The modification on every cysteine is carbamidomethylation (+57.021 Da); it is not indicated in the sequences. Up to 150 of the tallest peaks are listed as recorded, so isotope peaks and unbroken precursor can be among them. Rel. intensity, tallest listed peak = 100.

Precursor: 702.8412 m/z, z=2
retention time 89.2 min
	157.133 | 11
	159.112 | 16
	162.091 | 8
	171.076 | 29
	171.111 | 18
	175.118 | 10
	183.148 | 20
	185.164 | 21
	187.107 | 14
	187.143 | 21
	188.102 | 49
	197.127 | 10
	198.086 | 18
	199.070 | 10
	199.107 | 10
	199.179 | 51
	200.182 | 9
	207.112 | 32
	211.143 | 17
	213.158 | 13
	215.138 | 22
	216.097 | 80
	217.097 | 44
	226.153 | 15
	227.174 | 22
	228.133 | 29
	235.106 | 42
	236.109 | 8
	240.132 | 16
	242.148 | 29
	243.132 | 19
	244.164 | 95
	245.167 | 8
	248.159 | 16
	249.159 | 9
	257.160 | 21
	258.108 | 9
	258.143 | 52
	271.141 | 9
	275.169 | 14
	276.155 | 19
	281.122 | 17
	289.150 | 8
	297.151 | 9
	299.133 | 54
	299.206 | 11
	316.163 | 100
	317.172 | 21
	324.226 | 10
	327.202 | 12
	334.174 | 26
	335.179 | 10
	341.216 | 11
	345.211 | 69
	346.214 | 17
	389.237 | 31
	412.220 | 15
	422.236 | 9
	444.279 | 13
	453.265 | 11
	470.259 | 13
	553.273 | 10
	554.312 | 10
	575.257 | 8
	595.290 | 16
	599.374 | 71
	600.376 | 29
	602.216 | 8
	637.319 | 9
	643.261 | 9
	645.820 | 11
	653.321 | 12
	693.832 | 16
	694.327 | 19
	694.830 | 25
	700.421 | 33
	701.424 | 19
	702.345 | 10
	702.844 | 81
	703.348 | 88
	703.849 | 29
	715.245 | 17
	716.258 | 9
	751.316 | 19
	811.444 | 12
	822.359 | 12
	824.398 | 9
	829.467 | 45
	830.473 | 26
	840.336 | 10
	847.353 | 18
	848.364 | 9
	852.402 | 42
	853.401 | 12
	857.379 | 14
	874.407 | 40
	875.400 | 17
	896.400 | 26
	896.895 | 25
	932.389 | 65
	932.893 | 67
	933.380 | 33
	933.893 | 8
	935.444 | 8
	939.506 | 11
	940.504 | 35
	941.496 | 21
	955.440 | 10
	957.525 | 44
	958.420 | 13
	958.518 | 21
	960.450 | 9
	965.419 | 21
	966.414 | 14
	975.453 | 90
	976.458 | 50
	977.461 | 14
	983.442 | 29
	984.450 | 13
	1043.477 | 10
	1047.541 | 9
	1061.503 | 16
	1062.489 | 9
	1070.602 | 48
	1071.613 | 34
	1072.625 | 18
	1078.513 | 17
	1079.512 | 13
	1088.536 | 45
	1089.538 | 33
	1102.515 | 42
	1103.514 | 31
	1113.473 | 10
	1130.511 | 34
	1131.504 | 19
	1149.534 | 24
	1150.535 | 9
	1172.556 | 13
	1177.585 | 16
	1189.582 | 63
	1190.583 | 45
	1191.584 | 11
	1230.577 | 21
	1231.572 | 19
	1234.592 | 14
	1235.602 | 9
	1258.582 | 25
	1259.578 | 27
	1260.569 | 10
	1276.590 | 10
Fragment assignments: 275.169 y2, 422.236 y3, 553.273 y4, 874.407 y7, 975.453 y8, 1088.536 y9, 1189.582 y10, 595.290 y10(2+), 645.820 y11(2+), 216.097 b2, 852.402 b8, 983.442 b9, 1130.511 b10, 257.160 y2-H2O, 258.143 y2-NH3, 857.379 y7-NH3, 958.420 y8-NH3, 1172.556 y10-NH3, 198.086 b2-H2O, 199.070 b2-NH3, 299.133 b3-H2O, 412.220 b4-H2O, 188.102 a2, 289.150 a3, 1102.515 a10, 693.832 precursor-H2O(2+), 694.327 precursor-NH3(2+), 702.844 precursor(2+), 694.830 precursor-NH3(2+) 13C, 703.348 precursor(2+) 13C, 703.849 precursor(2+) 13C2, 853.401 b8 13C, 976.458 y8 13C, 977.461 y8 13C2, 984.450 b9 13C, 1089.538 y9 13C, 1103.514 a10 13C, 1190.583 y10 13C, 1191.584 y10 13C2
Possible peptides: {"NTTITGLEMFQK and a sodium ion in place of a proton (+21.982 Da), position not fixed by the fragments": "90%"}

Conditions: The digestion used trypsin. Data acquired on Q Exactive.